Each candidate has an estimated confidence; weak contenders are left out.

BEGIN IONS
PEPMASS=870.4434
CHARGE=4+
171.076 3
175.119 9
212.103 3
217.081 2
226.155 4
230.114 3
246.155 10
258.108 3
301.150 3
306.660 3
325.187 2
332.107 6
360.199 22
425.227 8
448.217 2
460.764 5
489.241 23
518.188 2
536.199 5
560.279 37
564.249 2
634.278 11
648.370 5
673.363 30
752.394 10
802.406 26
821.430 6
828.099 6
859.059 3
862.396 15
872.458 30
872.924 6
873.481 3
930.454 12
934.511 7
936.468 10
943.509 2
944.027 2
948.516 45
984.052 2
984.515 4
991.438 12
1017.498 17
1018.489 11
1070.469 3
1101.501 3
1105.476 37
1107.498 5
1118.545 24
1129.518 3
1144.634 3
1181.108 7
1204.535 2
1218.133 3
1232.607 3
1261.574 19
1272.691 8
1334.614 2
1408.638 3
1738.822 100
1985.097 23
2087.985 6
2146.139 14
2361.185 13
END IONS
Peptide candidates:
  ASAAPKPEPVPVQKPTVTSVC[+57.0215]SETSQELAEGQR - firm, 99%
PTMs: carbamidomethylation on C21
Elemental formula: C147H244N42O53S
Calculated mass: 3477.7410 Da
Precursor error: +1.0 ppm
Bonds covered: 19 of 32
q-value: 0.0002
Observed mass: 3477.744 Da
Residues the ladder does not order: A1-A3, P5-E8, P11-V12, K14-S19, S22-E23, G31-Q32
Peak annotations:
175.119,y1+
212.103,b3-H2O+
217.081,internal SE
226.155,internal PK
230.114,b3+
258.108,internal QE
301.150,b4+
325.187,internal PVQ
360.199,y3+
425.227,b9++
489.241,y4+
560.279,y5+
648.370,internal PKPEPV
673.363,y6+
752.394,b8+
802.406,y7+
821.430,b24+++
930.454,y8+
934.511,b19-H2O++
943.509,b19++
948.516,b10+
984.052,b20-H2O++
1017.498,y9+
1101.501,y10-NH3+
1118.545,y10+
1144.634,b12+
1181.108,b23++
1272.691,b13+
1334.614,y12+
1985.097,b20+
2361.185,b23+

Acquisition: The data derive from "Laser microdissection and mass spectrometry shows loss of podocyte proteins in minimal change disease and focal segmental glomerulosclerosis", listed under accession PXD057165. Biological source: Homo sapiens. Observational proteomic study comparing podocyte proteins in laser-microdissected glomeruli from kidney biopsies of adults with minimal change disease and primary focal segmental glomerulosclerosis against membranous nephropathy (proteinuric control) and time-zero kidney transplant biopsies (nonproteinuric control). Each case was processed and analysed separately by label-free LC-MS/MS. The proteins underwent trypsin digestion. Data were collected on Q Exactive.